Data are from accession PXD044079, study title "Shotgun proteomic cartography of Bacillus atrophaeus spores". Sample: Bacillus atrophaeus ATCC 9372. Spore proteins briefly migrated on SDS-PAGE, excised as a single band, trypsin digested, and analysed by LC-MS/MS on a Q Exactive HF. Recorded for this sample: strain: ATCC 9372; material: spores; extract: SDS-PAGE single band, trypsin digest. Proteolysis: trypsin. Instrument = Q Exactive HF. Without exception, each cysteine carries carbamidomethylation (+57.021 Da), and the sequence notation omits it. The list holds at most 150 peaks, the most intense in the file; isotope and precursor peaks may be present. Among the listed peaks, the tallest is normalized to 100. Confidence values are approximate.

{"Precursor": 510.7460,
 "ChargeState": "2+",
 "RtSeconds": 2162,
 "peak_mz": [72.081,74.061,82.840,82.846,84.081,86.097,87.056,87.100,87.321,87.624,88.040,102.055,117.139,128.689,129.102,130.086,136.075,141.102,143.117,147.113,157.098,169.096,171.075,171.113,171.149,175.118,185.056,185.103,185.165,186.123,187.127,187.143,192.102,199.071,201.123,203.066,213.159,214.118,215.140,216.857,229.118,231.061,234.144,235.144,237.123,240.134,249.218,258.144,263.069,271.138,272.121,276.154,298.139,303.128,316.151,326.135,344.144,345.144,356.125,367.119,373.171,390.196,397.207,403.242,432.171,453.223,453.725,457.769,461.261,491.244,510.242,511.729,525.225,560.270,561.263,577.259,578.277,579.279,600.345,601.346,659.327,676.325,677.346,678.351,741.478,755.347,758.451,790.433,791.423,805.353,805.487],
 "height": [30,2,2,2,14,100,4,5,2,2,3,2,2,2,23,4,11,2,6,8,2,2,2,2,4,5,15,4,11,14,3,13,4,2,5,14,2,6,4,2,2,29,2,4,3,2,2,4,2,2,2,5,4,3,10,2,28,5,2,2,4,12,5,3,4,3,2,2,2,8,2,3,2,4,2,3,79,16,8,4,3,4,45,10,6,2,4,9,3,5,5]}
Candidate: DDLVSTNEK (99%)
Modified residues: none
Monoisotopic mass: 1019.4771 Da
Mass error: +0.3 ppm
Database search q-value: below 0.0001
From protein: Malate dehydrogenase (mdh, A0ABM5M028)
Location: 94-102
Explained peaks: 86.097 (L/I immonium) | 578.277 (y5) | 677.346 (y6) | 72.081 (V immonium) | 231.061 (b2) | 344.144 (b3) | 129.102 (y1-H2O) | 579.279 (y5 iso1) | 84.081 (K-NH3 immonium) | 203.066 (a2) | 390.196 (y3) | 185.165 (int(LV-CO)) | 678.351 (y6 iso1) | 316.151 (a3) | 790.433 (y7) | 147.113 (y1) | 491.244 (y4) | 87.100 (L/I immonium iso1) | 345.144 (b3 iso1) | 276.154 (y2) | 201.123 (int(DL-CO)) | 373.171 (y3-NH3) | 258.144 (y2-H2O) | 130.086 (y1-NH3) | 560.270 (y5-H2O) | 87.056 (N immonium) | 432.171 (int(STNE)) | 659.327 (y6-H2O) | 88.040 (a1) | 237.123 (y4-H2O++) | 303.128 (int(STN)) | 213.159 (int(LV)) | 326.135 (b3-H2O) | 74.061 (T immonium) | 102.055 (E immonium) | 229.118 (int(DL))